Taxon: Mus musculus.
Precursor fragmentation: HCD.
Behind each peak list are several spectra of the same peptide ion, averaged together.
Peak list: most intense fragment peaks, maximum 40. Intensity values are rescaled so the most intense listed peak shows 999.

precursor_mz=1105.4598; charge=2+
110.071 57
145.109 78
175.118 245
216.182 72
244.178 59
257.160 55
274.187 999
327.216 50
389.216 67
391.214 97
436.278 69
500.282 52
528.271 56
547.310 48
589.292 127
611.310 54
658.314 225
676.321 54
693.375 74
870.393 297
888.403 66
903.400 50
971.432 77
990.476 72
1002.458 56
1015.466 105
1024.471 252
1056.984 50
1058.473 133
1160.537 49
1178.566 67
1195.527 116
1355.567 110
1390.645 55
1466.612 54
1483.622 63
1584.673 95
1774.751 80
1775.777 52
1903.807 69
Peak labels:
* 175.118 = y1+
* 274.187 = y2+
* 389.216 = y3+
* 589.292 = y5+
* 244.178 = b1+
* 391.214 = b2+
* 528.271 = b3+
* 257.160 = y2-NH3+
* 658.314 = y6-H3PO4+
* 870.393 = y8-H3PO4+
* 1058.473 = y10-H3PO4+
* 1195.527 = y11-H3PO4+
* 1355.567 = y12-H3PO4+
* 1483.622 = y13-H3PO4+
* 1584.673 = y14-H3PO4+
* 327.216 = b2-CH4SO+
* 611.310 = b4-H2O+
* 693.375 = b5-CH4SO+
* 990.476 = b7-CH4SO+
* 1390.645 = b11-CH4SO+
* 216.182 = a1+
* 110.071 = immonium H
* 145.109 = cleaved tag
What it could be:
* [iTRAQ4plex]-VM[Oxidation]HTQC[Carbamidomethyl]HSTPDS[Phospho]AEDVR: 50%
* [iTRAQ4plex]-VM[Oxidation]HTQC[Carbamidomethyl]HST[Phospho]PDSAEDVR: 45%
Protein: Alpha-2-HS-glycoprotein (Ahsg, P29699); Residues: 127-143; Species: Mus musculus